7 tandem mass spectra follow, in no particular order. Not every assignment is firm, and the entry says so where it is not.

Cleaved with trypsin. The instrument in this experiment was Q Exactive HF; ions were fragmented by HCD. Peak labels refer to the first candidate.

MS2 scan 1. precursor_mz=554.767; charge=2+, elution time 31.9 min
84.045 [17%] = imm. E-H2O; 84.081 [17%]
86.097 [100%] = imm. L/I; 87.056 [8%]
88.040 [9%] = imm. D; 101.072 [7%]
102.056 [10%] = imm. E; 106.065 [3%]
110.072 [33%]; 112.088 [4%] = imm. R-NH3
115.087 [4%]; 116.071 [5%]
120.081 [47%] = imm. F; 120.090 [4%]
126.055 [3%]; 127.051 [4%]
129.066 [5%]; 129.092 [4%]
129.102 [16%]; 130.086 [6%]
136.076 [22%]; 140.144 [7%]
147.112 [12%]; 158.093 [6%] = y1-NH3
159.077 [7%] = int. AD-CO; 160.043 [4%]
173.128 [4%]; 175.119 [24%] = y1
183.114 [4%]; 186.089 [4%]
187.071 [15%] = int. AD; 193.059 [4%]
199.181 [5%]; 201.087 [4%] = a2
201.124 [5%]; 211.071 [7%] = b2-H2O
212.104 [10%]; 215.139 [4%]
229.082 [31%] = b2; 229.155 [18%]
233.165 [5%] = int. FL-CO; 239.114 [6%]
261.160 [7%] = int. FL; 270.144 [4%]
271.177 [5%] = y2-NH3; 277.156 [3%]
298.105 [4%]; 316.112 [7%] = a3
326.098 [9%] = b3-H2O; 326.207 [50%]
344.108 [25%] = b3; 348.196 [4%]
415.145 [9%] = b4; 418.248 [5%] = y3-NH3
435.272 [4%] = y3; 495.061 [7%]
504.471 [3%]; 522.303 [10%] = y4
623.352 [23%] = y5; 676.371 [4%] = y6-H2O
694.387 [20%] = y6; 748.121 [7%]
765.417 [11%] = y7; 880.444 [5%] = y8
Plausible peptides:
#1 [Formyl]-EADAATSFLR - 0.85
Explained intensity: 58% | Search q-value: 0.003 | Stretches of unproven order: E1-A2, F8-L9

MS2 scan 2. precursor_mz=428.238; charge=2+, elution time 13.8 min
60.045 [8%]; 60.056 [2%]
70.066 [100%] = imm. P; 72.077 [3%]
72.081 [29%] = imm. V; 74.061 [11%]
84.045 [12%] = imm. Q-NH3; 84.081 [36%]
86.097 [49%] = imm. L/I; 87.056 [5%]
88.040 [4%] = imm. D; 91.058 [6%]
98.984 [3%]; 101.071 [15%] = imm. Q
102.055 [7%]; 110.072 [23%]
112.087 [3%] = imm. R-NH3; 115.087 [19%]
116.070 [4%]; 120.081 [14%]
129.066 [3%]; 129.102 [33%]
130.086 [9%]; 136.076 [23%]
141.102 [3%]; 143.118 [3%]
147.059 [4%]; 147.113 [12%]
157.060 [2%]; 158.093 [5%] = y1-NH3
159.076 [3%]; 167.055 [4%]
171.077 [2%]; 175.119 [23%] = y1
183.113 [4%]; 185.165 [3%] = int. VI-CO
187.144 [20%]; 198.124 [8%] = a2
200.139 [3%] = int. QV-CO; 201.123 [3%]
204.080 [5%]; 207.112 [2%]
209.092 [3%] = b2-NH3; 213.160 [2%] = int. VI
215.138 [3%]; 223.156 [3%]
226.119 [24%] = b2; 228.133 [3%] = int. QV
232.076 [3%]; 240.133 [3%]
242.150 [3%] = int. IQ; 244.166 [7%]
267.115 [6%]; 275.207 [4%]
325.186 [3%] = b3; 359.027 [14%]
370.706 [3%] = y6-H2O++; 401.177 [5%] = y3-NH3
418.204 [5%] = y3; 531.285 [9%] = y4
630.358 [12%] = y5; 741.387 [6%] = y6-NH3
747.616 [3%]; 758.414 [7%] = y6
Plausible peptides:
#1 PQVIQDR - 0.98
Explained intensity: 51% | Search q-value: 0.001 | Peptide ends: one end was not made by the enzyme | Stretches of unproven order: Q5-D6

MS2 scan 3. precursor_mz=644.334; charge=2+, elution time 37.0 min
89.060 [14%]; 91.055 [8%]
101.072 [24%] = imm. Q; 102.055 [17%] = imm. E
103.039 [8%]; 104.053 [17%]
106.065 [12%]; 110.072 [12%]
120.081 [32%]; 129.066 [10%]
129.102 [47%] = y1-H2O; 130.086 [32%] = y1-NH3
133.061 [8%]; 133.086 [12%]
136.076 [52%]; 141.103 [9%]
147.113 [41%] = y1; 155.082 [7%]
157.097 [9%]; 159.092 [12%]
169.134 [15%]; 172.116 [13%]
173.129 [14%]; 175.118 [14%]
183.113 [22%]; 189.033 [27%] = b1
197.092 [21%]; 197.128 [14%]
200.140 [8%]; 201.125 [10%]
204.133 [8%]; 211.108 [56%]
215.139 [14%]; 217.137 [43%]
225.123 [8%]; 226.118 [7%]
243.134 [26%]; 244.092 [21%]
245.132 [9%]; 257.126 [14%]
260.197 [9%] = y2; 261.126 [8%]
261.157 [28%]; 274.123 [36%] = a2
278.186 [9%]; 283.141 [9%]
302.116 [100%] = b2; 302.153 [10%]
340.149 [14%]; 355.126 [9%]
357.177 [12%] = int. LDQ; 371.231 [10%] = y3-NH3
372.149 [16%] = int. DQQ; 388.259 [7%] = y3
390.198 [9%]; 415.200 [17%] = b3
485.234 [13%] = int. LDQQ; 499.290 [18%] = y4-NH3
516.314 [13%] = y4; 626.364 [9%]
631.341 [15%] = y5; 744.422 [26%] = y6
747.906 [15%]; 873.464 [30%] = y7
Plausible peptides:
#1 [Formyl]-C[Carbamidomethyl]LLELDQQIK - 0.90
Explained intensity: 43% | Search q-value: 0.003 | Stretches of unproven order: none

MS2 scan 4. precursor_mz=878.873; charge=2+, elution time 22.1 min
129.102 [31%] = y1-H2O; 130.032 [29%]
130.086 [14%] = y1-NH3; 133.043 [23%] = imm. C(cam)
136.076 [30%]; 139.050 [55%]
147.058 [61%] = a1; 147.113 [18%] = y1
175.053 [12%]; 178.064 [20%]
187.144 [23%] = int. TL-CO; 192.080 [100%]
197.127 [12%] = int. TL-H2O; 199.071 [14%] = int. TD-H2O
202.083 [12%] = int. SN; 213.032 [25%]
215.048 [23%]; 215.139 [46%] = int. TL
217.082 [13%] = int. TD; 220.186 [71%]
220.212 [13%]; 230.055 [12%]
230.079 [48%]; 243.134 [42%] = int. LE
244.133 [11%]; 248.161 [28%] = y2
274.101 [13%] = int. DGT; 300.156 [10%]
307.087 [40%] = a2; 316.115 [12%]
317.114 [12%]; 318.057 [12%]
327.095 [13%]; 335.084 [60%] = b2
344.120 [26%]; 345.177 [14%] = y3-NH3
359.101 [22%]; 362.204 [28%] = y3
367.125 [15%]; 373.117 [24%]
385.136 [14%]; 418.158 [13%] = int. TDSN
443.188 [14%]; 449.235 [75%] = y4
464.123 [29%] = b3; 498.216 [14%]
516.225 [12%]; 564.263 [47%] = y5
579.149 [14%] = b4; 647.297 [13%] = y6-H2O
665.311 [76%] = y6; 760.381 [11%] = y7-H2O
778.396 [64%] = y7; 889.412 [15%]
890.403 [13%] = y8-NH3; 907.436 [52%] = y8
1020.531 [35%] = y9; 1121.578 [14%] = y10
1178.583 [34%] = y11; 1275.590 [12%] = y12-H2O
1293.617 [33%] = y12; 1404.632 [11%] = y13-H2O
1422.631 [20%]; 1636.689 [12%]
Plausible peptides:
#1 C[Propionamide]C[Carbamidomethyl]EDGTLELTDSNTK - 0.90
Explained intensity: 60% | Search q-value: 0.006 | Stretches of unproven order: C1-C2

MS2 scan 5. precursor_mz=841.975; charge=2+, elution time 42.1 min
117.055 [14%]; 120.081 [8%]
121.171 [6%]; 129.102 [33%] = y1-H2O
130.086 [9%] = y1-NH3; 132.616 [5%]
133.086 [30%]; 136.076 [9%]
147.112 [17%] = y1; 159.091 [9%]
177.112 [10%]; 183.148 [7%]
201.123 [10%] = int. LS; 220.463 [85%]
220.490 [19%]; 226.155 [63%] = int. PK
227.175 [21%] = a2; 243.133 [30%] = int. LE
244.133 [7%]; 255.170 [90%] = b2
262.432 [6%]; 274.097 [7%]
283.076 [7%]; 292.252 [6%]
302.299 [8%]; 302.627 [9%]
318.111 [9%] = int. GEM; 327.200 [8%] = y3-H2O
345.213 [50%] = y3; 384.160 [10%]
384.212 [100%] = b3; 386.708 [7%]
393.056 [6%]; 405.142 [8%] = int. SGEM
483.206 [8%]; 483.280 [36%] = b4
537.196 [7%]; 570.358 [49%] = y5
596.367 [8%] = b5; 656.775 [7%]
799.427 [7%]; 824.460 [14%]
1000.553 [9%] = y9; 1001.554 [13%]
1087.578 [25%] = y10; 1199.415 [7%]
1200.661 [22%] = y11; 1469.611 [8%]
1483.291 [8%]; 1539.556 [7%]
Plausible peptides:
#1 [Formyl]-LLEVLSGEMLPKPTK - 0.85
Explained intensity: 62% | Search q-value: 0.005 | Stretches of unproven order: L1-L2, G7-L10, P11-K12, P13-T14

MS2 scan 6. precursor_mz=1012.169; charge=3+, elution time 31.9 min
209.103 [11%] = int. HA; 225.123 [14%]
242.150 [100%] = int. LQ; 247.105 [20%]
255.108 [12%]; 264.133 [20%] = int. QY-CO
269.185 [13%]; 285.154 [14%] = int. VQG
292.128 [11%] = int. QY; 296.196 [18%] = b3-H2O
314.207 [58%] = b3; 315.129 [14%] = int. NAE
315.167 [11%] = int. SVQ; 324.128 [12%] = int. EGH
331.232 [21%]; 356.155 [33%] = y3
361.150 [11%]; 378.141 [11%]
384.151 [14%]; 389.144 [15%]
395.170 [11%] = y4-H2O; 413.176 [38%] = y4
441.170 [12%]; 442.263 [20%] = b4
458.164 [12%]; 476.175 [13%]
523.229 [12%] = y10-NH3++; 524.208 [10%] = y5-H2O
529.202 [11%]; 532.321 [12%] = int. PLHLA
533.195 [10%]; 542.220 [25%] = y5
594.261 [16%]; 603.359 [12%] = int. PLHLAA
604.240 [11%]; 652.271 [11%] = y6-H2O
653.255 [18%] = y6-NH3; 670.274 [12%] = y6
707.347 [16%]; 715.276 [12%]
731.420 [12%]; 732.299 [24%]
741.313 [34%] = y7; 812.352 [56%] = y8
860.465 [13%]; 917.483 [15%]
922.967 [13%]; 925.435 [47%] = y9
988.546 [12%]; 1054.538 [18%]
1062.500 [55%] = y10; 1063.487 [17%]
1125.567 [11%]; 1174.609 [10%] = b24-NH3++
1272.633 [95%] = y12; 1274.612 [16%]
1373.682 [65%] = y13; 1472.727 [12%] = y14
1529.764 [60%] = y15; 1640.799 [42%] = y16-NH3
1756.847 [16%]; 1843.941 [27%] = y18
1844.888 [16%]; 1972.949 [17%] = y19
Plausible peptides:
#1 SLLQYGGSANAESVQGVTPLHLAAQEGHAE - 0.99
Explained intensity: 70% | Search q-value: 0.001 | Peptide ends: one end was not made by the enzyme | Stretches of unproven order: S1-L3, Y5-A11, S13-Q15, P19-L20, H28-E30

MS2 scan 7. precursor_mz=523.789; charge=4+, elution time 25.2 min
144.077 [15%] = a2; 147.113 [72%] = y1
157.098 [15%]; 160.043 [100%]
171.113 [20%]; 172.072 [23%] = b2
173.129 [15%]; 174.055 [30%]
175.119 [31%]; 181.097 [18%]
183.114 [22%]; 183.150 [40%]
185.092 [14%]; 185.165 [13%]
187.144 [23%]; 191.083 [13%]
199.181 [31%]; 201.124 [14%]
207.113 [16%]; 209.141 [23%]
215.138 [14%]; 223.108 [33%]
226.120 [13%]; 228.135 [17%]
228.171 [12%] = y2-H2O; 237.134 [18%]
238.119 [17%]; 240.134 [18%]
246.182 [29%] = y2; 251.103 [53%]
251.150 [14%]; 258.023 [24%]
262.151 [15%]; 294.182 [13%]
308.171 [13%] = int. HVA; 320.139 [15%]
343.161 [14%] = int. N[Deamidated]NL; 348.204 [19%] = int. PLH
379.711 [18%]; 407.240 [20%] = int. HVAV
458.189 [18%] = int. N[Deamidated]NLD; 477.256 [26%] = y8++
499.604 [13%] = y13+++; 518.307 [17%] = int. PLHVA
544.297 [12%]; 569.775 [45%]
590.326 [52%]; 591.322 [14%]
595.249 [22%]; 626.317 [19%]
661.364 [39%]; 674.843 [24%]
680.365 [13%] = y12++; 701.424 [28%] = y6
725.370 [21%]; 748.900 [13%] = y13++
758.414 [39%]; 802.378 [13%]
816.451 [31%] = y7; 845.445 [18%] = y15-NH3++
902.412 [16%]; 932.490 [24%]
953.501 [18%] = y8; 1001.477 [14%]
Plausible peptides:
#1 NGLTPLHVAVHHN[Deamidated]NLDIVK - 0.75
#2 NGLTPLHVAVHHNN[Deamidated]LDIVK - 0.05
The site of the modification is ambiguous.